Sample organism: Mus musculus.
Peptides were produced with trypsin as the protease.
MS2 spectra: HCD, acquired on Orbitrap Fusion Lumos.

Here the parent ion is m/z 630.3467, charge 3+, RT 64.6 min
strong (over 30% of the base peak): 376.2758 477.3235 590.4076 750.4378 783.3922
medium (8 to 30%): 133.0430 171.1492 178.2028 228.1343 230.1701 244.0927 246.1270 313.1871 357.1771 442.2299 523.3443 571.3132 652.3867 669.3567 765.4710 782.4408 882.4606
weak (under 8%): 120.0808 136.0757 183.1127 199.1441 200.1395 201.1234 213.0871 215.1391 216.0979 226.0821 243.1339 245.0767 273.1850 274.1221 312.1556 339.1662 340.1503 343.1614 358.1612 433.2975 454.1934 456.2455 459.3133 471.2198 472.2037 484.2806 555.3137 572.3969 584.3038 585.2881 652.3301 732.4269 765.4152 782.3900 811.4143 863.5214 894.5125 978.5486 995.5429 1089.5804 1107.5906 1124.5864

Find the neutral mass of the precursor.
1888.018 Da, where the mass equals 3 times (m/z − 1.00728).

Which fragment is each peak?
{"y1 +K(tmt)": 376.2758, "y2 +T": 477.3235, "y3 +L": 590.4076, "y4 +C(cam)": 750.4378, "y5 +L": 863.5214, "y6 +D": 978.5486, "y7 +E": 1107.5906, "b2 +VV": 199.1441, "b3 +N": 313.1871, "b4 +E": 442.2299, "b5 +I": 555.3137, "b6 +N": 669.3567, "b7 +I": 782.4408, "y2-H2O": 459.3133, "y3-H2O": 572.3969, "y4-H2O": 732.4269, "y7-H2O": 1089.5804, "b6-NH3": 652.3301, "b7-NH3": 765.4152, "a2": 171.1492, "internal IN-CO": 200.1395, "internal LT": 215.1391, "internal NE-CO": 216.0979, "internal NE-H2O": 226.0821, "internal IN": 228.1343, "internal EI": 243.1339, "internal NE": 244.0927, "internal ED": 245.0767, "internal LC(cam)-CO": 246.1270, "internal LC(cam)": 274.1221, "internal NEI-H2O": 339.1662, "internal IED-H2O": 340.1503, "internal VNE": 343.1614, "internal NEI": 357.1771, "internal IED": 358.1612, "internal VNEI": 456.2455, "internal NEIN": 471.2198, "internal NIED": 472.2037, "C(cam) immonium": 133.0430, "intact tag": 230.1701}

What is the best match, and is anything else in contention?
VVNEINIEDLC(cam)LTK(tmt)
Estimated confidence: 99%

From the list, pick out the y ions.
y1, y2, y3, y4, y5, y6 and y7.